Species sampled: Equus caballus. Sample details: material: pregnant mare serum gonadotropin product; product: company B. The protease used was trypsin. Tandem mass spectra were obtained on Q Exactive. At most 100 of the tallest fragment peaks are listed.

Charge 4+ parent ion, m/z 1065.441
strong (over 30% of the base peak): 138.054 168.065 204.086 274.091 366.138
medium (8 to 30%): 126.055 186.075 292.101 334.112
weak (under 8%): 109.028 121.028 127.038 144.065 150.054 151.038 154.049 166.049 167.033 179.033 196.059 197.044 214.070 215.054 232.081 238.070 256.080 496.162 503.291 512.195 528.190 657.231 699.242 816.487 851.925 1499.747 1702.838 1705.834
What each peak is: none made
Possible sequences: none found